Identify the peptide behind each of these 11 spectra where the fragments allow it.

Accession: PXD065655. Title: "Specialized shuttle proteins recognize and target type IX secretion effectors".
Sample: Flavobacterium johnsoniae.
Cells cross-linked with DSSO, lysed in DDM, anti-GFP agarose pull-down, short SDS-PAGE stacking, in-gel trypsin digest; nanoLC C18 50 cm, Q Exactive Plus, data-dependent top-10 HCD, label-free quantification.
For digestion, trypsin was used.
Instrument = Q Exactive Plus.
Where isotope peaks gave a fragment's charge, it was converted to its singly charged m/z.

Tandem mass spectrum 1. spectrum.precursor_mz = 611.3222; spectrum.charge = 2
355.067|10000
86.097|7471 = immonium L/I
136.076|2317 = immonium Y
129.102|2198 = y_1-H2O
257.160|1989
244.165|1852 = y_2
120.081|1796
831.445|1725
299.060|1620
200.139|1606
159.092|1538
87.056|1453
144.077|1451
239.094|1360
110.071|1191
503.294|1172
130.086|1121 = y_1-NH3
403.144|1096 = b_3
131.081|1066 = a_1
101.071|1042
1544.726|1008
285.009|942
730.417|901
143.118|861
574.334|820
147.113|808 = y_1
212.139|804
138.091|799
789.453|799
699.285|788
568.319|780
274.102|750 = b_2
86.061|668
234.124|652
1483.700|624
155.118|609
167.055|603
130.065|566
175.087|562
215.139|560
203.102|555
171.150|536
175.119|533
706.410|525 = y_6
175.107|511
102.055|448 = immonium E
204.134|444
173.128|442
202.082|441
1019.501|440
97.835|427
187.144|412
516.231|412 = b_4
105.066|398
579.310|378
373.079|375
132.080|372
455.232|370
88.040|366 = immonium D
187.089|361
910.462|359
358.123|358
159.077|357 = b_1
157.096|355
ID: [+57.0215]-TDEIVYSIPK
Est. probability: 50%
Other candidates: TD[+57.0215]EIVYSIPK, probability 20%
The doubt is over which residue is modified.

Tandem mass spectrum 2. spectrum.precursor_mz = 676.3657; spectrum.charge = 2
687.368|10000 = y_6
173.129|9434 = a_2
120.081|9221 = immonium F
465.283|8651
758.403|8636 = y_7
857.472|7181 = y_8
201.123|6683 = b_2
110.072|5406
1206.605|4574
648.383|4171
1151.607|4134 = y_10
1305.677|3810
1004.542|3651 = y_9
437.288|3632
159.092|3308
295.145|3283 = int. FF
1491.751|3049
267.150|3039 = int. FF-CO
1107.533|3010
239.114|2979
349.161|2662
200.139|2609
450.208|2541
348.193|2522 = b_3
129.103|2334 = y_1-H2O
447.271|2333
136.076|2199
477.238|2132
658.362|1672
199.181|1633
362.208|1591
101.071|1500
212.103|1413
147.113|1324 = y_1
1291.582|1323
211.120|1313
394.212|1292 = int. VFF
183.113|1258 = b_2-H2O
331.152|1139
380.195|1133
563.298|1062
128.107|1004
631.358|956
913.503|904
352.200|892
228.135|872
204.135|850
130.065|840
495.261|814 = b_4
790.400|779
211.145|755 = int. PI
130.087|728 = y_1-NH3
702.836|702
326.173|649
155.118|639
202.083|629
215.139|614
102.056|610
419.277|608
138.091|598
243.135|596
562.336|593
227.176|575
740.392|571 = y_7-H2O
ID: TVFFVAPID[+57.0215]GTK
Est. probability: 35%
Other candidates: -

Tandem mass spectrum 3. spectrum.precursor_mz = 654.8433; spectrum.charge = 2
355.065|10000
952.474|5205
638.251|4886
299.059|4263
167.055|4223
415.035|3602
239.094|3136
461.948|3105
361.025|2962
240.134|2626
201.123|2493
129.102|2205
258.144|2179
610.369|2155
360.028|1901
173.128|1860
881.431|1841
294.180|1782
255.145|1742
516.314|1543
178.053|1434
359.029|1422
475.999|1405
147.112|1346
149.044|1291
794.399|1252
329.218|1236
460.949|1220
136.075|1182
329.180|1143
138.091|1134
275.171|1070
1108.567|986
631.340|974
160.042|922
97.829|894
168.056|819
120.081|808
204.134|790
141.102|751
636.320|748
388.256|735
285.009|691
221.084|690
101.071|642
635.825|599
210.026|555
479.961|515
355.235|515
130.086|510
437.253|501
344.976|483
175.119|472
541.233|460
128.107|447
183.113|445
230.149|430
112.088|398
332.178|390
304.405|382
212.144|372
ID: unassigned

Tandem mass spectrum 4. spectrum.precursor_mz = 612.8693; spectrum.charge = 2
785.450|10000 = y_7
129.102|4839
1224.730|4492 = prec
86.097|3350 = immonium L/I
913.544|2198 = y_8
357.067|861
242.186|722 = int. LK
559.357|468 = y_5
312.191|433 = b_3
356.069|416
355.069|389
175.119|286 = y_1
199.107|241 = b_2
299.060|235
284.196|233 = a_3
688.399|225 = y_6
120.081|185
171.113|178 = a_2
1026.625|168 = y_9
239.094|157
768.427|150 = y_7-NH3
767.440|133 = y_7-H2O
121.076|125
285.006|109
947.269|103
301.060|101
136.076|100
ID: [+27.9949]-GILKPEGLLTR
Est. probability: 85%
Other candidates: -
Chemical formula: C55H97N15O16; Organism: Flavobacterium johnsoniae

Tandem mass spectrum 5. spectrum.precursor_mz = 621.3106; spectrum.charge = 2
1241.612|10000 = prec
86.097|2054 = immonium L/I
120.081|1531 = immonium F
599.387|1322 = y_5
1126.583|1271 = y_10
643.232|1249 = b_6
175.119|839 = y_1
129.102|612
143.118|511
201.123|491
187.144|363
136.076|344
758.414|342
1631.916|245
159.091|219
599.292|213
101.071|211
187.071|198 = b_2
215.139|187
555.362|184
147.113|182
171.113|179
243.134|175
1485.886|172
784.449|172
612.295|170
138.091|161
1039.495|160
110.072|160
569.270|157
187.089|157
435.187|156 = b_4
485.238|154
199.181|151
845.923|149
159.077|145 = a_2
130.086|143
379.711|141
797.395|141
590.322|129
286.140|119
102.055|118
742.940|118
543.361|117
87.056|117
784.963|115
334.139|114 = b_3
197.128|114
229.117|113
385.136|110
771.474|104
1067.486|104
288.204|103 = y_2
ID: DAFTADPTLLR and a sodium ion in place of a proton (+21.982 Da), position not fixed by the fragments
Est. probability: 90%
Other candidates: -

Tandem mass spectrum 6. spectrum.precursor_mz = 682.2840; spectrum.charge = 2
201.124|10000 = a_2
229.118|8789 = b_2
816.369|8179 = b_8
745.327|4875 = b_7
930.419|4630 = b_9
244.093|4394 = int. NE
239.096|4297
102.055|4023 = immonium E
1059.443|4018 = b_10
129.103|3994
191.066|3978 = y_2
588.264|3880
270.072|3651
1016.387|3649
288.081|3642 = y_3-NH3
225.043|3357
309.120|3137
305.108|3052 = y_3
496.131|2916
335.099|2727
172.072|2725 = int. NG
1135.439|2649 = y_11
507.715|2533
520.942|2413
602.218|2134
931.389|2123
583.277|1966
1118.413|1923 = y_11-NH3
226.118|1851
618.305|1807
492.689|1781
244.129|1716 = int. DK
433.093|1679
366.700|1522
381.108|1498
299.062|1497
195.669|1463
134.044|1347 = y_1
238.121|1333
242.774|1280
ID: VEDKSDAANENGD
Est. probability: 99%
Other candidates: -
Chemical formula: C52H82N16O27; Organism: Flavobacterium johnsoniae

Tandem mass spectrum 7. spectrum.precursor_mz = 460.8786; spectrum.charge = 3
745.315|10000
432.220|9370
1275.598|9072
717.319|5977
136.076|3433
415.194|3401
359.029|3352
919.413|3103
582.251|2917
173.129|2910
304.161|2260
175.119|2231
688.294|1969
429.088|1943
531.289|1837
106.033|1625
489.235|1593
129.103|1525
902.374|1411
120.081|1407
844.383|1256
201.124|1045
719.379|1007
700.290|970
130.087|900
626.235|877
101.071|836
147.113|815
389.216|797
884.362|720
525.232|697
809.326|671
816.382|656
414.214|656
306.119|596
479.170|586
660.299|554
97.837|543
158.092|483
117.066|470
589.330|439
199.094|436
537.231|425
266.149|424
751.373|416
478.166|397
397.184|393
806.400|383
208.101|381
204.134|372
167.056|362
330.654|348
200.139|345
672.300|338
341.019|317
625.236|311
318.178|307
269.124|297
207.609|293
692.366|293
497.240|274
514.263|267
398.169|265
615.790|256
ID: no peptide assigned

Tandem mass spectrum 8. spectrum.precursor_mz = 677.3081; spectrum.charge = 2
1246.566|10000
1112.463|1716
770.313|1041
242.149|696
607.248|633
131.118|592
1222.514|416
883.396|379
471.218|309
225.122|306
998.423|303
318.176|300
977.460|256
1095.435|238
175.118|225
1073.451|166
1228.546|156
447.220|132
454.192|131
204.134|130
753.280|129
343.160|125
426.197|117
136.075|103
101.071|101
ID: unknown

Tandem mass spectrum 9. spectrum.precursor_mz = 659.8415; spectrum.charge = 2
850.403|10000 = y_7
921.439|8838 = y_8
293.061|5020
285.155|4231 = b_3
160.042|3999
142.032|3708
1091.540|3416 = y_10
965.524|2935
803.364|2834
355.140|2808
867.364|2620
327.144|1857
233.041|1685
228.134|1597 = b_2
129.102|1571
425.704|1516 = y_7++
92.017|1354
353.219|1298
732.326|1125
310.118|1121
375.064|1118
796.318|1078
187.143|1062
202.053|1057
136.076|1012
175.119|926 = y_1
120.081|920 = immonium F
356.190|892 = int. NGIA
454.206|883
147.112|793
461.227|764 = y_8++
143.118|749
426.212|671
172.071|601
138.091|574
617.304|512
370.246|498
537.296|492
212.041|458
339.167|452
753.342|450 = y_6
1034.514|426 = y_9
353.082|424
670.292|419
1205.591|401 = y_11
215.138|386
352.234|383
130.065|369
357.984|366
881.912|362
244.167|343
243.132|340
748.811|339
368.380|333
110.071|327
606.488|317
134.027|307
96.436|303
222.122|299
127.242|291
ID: INGIAPD[+57.0215]TFGTR
Est. probability: 70%
Other candidates: -

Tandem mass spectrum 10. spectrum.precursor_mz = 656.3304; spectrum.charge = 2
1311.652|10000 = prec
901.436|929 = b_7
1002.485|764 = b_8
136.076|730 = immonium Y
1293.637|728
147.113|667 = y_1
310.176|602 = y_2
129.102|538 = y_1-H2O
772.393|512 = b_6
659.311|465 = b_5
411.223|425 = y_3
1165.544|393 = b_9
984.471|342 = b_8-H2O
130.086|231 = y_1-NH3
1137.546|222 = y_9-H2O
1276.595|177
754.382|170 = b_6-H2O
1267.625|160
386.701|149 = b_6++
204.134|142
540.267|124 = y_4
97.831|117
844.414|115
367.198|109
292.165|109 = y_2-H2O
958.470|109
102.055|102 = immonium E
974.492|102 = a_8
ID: RE[+57.0215]TNTIETYK
Est. probability: 50%
Other candidates: [+57.0215]-RETNTIETYK, probability 15%
The doubt is over which residue is modified.

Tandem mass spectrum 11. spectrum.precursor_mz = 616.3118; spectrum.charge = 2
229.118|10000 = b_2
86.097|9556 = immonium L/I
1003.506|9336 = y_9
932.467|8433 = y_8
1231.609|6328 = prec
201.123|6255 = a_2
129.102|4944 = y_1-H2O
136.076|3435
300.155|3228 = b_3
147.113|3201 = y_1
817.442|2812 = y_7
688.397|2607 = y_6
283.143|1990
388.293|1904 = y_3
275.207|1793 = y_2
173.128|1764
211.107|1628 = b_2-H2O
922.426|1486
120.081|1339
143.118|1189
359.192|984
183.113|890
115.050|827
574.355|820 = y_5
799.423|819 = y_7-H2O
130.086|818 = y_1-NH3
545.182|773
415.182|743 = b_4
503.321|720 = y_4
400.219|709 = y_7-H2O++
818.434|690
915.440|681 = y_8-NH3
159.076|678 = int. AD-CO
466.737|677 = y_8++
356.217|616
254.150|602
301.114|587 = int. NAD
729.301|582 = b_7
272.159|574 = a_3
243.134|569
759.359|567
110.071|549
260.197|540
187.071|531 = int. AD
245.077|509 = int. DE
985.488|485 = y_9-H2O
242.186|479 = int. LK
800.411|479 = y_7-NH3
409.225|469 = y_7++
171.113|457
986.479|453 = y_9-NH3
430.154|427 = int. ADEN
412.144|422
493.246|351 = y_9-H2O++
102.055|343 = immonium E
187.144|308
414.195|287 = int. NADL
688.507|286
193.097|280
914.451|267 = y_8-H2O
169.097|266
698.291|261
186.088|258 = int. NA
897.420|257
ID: [+27.9949]-SIADENADLKK
Est. probability: 50%
Other candidates: S[+27.9949]IADENADLKK, probability 35%
The doubt is over which residue is modified.